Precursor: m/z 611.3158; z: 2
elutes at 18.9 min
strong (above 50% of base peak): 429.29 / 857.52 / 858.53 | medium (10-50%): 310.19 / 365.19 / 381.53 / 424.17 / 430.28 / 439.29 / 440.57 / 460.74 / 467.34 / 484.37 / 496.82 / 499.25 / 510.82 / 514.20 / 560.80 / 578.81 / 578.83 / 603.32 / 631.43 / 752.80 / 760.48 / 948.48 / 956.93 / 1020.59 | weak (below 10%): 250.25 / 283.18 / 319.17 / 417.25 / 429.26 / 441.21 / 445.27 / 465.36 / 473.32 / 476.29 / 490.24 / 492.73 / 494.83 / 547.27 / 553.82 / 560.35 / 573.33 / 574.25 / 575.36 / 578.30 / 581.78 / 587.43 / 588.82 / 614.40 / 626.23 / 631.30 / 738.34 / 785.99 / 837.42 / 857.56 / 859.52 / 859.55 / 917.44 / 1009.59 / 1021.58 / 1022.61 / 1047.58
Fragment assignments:
| m/z | ion |
|---|---|
| 365.19 | b3 |
| 429.29 | y7^2+ |
| 445.27 | b4-NH3 |
| 467.34 | y4-NH3 |
| 484.37 | y4 |
| 510.82 | y8^2+ |
| 573.33 | b5-H2O |
| 614.40 | y5-NH3 |
| 631.43 | y5 |
| 738.34 | b6 |
| 760.48 | y6 |
| 857.52 | y7 |
| 917.44 | b8-NH3 |
| 1020.59 | y8 |
| 1021.58 | y8 isotope |
| 1047.58 | b9 |
Best match: SNYPEFPVLR
Probability correct: 0.99
Mods: none
Elemental formula: C57H84N14O16
Error: -1.6 ppm
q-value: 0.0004
Source protein: V-type proton ATPase catalytic subunit A (VMA1, P17255)
Residues: 928-937
Measured neutral mass: 1220.617 Da
Cleavage: one end was not made by the enzyme

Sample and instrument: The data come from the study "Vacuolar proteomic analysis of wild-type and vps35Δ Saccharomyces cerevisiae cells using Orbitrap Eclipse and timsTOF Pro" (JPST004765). Organism of origin: Saccharomyces cerevisiae. Label-free proteomics of vacuoles isolated from wild-type and vps35Δ (retromer-deficient) Saccharomyces cerevisiae BY4741 cells harvested at stationary phase. The aim is to identify retromer cargoes that accumulate on vacuoles when retromer fails and that promote vacuolar membrane curvature linked to lipid droplet degradation. Experimental condition: strain: BY4741; material: isolated vacuoles; genotype: wild type; time: stationary phase. The peptides result from digestion with trypsin. Fragment tolerance: 0.5 m/z.